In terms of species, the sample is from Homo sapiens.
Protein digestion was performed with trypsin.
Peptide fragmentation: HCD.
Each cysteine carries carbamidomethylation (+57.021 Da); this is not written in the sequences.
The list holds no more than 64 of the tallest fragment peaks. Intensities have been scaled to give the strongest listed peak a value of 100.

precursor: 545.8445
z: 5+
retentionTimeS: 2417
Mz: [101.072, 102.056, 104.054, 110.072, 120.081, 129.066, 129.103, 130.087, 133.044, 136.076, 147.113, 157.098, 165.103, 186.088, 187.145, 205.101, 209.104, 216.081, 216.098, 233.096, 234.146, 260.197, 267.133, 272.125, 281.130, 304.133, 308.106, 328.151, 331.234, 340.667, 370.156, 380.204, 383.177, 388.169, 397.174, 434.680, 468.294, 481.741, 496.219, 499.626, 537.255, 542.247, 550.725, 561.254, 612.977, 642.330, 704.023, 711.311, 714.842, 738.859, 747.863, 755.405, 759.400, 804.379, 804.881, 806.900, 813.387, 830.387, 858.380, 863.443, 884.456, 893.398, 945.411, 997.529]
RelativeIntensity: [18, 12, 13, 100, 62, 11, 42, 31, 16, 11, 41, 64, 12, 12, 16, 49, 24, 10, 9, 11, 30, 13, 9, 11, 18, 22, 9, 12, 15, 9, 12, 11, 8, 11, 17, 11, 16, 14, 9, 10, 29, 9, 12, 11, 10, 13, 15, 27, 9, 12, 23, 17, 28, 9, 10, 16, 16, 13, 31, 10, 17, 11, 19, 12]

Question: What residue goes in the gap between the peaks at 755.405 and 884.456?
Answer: Subtraction gives 129.051, which matches the residue mass of glutamate (E) (129.043).

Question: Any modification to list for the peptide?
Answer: No, none to report.

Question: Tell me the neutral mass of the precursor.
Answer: Take the m/z, subtract 1.00728, multiply what remains by 5, and you get 2724.186 Da.

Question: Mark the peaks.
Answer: y_1 +K = 147.113; y_2 +I = 260.197; y_3 +A = 331.234; y_4 +H = 468.294; y_7 +GTE = 755.405; y_8 +E = 884.456; y_9 +L = 997.529; y_14 2+ = 747.863; y_15 2+ +M = 813.387; y_16 2+ +C = 893.398; b_2 +TM = 233.096; b_3 +H = 370.156; b_7 2+ = 397.174; b_9 2+ +FC = 550.725; y_1-H2O = 129.103; y_1-NH3 = 130.087; y_14-H2O 2+ = 738.859; y_15-H2O 2+ = 804.379; b_7-H2O 2+ = 388.169; a_2 = 205.101; parent-H2O 5+ = 542.247; internal HA = 209.104; internal SQ = 216.098; internal FC = 308.106; Q immonium = 101.072; E immonium = 102.056; M immonium = 104.054; H immonium = 110.072; F immonium = 120.081; C(cam) immonium = 133.044; y_15-H2O 2+ M+1 = 804.881

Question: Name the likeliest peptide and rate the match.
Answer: TMHAHSQFCMSGDHTLEGTEHAIK
Confidence in the match: high